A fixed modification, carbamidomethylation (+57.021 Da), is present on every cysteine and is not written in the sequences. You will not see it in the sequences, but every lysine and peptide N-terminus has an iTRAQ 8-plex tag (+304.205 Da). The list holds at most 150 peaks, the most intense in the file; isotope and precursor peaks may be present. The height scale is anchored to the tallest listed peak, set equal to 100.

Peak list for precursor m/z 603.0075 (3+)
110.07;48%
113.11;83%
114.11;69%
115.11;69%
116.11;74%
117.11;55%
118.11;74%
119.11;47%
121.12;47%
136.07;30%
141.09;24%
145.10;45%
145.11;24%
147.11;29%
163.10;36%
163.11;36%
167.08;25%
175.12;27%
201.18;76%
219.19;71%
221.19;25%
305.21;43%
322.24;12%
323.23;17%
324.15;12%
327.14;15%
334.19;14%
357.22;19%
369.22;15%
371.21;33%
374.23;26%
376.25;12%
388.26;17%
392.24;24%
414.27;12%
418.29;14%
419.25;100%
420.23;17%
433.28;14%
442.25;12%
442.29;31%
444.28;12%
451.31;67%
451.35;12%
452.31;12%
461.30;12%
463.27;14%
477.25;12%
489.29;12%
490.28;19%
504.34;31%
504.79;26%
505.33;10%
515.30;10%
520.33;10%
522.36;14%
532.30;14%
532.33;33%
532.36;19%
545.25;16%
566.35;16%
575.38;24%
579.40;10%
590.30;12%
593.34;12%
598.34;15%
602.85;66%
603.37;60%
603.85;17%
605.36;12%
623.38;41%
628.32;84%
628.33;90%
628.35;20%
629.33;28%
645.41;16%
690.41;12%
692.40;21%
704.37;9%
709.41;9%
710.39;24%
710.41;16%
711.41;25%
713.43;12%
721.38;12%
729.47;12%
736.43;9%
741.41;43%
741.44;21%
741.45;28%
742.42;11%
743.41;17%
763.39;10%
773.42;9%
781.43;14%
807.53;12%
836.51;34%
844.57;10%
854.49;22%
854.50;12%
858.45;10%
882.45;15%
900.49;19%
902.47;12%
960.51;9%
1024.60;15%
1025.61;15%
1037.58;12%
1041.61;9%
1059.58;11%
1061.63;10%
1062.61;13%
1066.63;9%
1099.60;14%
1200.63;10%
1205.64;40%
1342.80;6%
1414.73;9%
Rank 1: HADLIATASGDK [0.99]
PTMs: only the fixed ones | Formula: C64[13C]14H131N21[15N]2O25 | Calculated mass: 1806.0097 Da | Error: -5.0 ppm | Backbone bonds with an ion: 9 of 11 | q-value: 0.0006
Fragment assignments:
imm H: 110.07
reporter: 113.11
reporter: 114.11
reporter: 115.11
reporter: 116.11
reporter: 117.11
reporter: 118.11
reporter: 119.11
reporter: 121.12
b_4 2+: 371.21
a_1: 414.27
y_1: 451.31
b_6 2+: 463.27
b_7-H2O 2+: 504.79
y_2: 566.35
y_3-H2O: 605.36
y_3: 623.38
b_3: 628.33
b_3 isotope: 629.33
y_4-H2O: 692.40
y_4: 710.39
b_4: 741.41
y_5: 781.43
b_5-H2O: 836.51
b_5: 854.50

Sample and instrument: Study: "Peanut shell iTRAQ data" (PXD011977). In terms of species, the sample is from Arachis hypogaea. Proteins were digested with trypsin. Acquisition was done on TripleTOF 5600.